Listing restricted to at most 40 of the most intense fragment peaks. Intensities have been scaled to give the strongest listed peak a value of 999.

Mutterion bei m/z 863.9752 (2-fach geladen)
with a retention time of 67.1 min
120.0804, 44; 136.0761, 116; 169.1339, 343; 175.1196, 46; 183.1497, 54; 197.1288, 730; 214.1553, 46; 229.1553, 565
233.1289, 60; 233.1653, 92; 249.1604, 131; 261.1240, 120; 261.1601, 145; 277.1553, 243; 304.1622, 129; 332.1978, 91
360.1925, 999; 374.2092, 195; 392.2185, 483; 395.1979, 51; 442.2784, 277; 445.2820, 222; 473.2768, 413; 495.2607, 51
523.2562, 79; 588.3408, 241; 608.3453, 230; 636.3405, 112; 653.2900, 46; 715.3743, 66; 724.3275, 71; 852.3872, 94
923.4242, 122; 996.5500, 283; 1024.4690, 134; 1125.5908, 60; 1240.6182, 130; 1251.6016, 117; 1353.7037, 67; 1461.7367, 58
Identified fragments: imm. F (120.0804), y1 (175.1196), a2 (233.1653), b2 (261.1601), y4 (442.2784), y7 (715.3743), y10 (996.5500), y11 (1125.5908), y12 (1240.6182), y13 (1353.7037)
Sequence: LFILDEPLAGTDPVAR
Certainty: 99%
Competing matches: n/a
PTMs: none; Error: +3.3 ppm; Explained intensity: 16%; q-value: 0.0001; Measured neutral mass: 1725.936 Da

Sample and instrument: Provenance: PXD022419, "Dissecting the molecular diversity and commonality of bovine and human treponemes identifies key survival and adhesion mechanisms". Conditions of this sample: organism: Treponema phagedenis; material: cell pellet. The enzyme used for digestion was trypsin. The instrument used was Q Exactive.